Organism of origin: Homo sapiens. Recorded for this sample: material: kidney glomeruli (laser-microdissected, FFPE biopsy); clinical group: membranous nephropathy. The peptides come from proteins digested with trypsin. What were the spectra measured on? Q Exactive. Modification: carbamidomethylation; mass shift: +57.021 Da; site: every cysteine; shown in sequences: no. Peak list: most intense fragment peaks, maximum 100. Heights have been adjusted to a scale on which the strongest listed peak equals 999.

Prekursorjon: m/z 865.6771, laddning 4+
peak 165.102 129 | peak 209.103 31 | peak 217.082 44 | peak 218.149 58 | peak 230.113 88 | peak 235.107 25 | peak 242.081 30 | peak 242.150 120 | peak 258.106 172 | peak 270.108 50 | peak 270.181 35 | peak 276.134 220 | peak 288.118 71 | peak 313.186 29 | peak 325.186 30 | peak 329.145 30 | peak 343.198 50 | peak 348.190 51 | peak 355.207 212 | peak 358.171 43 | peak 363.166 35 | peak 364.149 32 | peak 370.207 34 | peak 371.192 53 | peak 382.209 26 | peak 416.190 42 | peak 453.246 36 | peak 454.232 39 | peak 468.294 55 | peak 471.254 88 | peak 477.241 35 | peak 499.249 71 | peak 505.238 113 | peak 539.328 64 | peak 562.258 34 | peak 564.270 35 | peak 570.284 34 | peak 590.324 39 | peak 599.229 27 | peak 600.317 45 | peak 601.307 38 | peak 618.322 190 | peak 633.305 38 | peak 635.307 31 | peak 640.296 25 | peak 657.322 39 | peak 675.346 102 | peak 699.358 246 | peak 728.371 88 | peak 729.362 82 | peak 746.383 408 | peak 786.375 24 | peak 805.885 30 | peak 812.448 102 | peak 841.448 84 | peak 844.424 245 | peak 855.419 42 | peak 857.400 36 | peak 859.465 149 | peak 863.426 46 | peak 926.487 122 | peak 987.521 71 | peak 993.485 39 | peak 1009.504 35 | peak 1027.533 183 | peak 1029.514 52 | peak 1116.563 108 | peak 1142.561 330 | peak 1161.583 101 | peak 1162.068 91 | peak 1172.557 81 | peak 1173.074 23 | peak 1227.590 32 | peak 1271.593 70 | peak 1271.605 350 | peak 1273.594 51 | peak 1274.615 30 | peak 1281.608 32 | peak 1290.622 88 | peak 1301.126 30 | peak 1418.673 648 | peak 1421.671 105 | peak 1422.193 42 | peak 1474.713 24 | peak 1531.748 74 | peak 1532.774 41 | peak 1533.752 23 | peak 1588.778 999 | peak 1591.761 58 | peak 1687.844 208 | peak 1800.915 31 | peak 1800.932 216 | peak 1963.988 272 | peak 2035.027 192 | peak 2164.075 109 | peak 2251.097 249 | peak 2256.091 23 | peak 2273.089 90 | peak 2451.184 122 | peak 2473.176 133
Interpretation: FQSAAIGALQEASEAYLVGLFEDTNLCAIHAK plus a sodium ion in place of a proton (+21.982 Da), site not determined (90%)
Protein match: Histone H3.3 (H3-3A, P84243); Observed mass: 3458.679 Da
Identified fragments: 218.149 [y2]; 355.207 [y3]; 468.294 [y4]; 539.328 [y5]; 699.358 [y6]; 812.448 [y7]; 926.487 [y8]; 1027.533 [y9]; 1142.561 [y10]; 1271.605 [y11]; 1418.673 [y12]; 1531.748 [y13]; 1588.778 [y14]; 1687.844 [y15]; 844.424 [y15++]; 1800.932 [y16]; 1963.988 [y17]; 2035.027 [y18]; 729.362 [y19+++]; 2273.089 [y20]; 1172.557 [y21++]; 2473.176 [y22]; 1301.126 [y23++]; 1421.671 [y26++]; 1009.504 [y28+++]; 276.134 [b2]; 363.166 [b3]; 505.238 [b5]; 618.322 [b6]; 675.346 [b7]; 746.383 [b8]; 859.465 [b9]; 987.521 [b10]; 1116.563 [b11]; 786.375 [y14-NH3++]; 416.190 [b4-H2O]; 600.317 [b6-H2O]; 728.371 [b8-H2O]; 841.448 [b9-H2O]; 477.241 [a5]; 590.324 [a6]; 209.103 [internal HA]; 217.082 [internal DT]; 230.113 [internal SAA]; 235.107 [internal AY]; 242.150 [internal LQ]; 258.106 [internal QE]; 270.108 [internal EAS-H2O]; 270.181 [internal LVG]; 288.118 [internal EAS]; 313.186 [internal ALQ]; 329.145 [internal QEA]; 343.198 [internal SAAI]; 348.190 [internal AYL]; 358.171 [internal QSAA]; 370.207 [internal GALQ]; 371.192 [internal LQE]